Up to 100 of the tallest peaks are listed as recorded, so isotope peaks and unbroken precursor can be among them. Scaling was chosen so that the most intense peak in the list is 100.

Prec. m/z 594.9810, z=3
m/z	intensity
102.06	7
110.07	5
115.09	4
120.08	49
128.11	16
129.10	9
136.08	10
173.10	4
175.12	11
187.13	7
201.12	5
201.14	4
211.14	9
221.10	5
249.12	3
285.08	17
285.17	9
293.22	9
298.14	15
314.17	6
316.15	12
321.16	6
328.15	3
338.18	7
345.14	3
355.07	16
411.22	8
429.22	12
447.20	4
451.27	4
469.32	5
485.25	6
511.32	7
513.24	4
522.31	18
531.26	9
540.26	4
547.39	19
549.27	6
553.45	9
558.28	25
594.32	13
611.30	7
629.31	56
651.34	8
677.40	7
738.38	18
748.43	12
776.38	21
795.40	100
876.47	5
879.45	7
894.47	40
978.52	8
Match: (+26)-TSTIEAFLVGSEALYR 90%
Precursor neutral mass: 1781.921 Da
Order taken from the database: T1-T3, I4-E5
Matched peaks: 795.40 [y7], 629.31 [b6], 120.08 [imm(F)], 894.47 [y8], 558.28 [b5], 776.38 [b7], 522.31 [y4], 738.38 [y6], 298.14 [b3-H2O], 316.15 [b3], 175.12 [y1], 136.08 [imm(Y)], 411.22 [b4-H2O], 651.34 [y5], 338.18 [y2], 611.30 [b6-H2O], 102.06 [imm(E)], 321.16 [y2-NH3], 314.17 [int(IEA)], 540.26 [b5-H2O], 451.27 [y3], 345.14 [int(GSEA)]

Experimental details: The digesting enzyme was trypsin.